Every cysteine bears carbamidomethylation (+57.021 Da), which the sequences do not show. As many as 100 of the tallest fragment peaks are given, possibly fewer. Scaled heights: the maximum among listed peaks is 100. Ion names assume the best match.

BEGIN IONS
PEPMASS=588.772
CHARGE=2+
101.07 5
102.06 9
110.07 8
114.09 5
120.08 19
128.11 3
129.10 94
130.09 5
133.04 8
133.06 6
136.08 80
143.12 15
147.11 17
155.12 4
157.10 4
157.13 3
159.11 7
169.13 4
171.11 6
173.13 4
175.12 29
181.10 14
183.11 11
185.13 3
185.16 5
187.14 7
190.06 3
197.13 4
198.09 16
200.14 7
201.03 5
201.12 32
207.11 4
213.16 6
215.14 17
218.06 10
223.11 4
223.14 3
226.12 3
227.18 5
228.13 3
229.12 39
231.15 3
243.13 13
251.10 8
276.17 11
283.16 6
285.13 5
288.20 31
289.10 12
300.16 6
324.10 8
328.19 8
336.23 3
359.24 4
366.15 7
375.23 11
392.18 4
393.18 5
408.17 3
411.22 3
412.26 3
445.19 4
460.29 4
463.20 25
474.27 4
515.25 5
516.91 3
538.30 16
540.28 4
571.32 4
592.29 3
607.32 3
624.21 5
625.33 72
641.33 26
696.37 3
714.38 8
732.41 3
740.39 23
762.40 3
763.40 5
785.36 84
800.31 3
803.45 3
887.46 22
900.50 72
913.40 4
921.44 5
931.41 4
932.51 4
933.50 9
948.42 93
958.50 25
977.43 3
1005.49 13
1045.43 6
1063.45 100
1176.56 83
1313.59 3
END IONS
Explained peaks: 175.12 y1 +R, 375.23 y3 +TV, 538.30 y4 +Y, 625.33 y5 +S, 785.36 y6 +C, 393.18 y6^2, 948.42 y7 +Y, 1063.45 y8 +D, 229.12 b2 +ID, 392.18 b3 +Y, 607.32 y5-H2O, 1045.43 y8-H2O, 201.12 a2, 133.04 immonium C(cam), 136.08 immonium Y
Assignment: IDYCSYTVR
How sure: high
Alternative assignments: n/a
Mods: only the fixed ones | Monoisotopic mass: 1175.5281 Da | Matched intensity: 40% | Backbone bonds with an ion: 7 of 8 | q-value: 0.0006 | Protein match: Small ribosomal subunit protein uS3c (rps3, Q3C1L6) | Measured neutral mass: 1175.529 Da | Residues the ladder does not order: T7-V8

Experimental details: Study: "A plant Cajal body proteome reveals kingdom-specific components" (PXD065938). Sample: Nicotiana benthamiana. Experimental condition: material: leaf nuclear fractions and isolated Cajal bodies; extract: fluorescence-activated sorted nuclei and particles, crosslink reversed; method: label-free, Orbitrap Exploris 480, top20 HCD; pooled peak list. Digestion was done with trypsin. Fragment peaks have been charge-reduced to 1+ wherever their charge could be determined.